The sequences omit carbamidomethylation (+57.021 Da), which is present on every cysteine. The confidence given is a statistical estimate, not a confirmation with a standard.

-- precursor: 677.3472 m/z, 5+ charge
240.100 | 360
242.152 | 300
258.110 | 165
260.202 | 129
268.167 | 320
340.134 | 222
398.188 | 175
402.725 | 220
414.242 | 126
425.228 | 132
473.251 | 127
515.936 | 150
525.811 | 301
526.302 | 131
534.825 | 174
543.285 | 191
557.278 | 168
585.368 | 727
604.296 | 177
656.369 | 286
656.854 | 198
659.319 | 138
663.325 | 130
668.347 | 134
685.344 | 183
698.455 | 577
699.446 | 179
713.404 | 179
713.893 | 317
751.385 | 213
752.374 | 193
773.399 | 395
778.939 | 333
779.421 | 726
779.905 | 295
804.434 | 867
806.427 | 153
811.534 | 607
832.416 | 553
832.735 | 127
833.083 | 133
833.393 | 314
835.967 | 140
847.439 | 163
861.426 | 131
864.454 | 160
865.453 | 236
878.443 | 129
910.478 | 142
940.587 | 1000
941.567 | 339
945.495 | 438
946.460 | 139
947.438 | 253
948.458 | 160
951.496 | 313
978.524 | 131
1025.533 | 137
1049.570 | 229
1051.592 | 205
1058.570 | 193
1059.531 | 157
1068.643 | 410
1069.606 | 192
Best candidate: EQPYHPPDIKPLYCVPASMTLLFQESGHK (confidence 60%) / something unlisted (confidence 40%)
Labelled peaks: 557.28 (y5), 685.34 (y6 +Q), 832.42 (y7 +F), 945.50 (y8 +L), 473.25 (y8 2+), 1058.57 (y9 +L), 773.40 (y14 2+), 515.94 (y14 3+), 258.11 (b2 +EQ), 240.10 (b2-H2O), 861.43 (b14-NH3 2+)
Further peaks fit a co-eluting peptide: ATLQEILPEVLK, 2+, precursor 677.41. Ions: 260.20 (y2), 414.24 (b4), 543.29 (b5), 585.37 (y5), 656.37 (b6), 698.46 (y6), 811.53 (y7), 940.59 (y8), 1068.64 (y9)

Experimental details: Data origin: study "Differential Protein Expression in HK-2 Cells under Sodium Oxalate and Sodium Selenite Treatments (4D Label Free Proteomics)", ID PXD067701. Species sampled: Homo sapiens. Experimental condition: strain: HK-2; material: cells. Peptides were produced with trypsin as the protease. Which instrument and fragmentation? Q Exactive and HCD.